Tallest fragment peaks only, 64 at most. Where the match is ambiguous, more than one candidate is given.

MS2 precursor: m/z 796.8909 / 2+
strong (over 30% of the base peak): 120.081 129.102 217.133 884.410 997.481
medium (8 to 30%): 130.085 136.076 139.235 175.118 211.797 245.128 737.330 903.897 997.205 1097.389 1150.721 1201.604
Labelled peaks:
* 737.330 = y7
* 884.410 = y8
* 997.481 = y9
* 1201.604 = y11
* 245.128 = b2
* 129.102 = y1-H2O
* 130.085 = y1-NH3
* 217.133 = a2
* 120.081 = Imm-F
Best hit: FPFGFLFSNQSSSK
How sure: highly likely, 90%
Formula: C76H105N17O21
Monoisotopic mass: 1591.7671 Da
Mass error: +0.1 ppm
Explained intensity: 69%
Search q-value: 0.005
Measured neutral mass: 1591.767 Da
Order not fixed by the main ion series: F1-P2, G4-F5, S8-K14

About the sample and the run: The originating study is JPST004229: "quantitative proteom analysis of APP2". This one is from Arabidopsis thaliana. Proteins were proteolysed with trypsin. Setup: Orbitrap Exploris 480, HCD.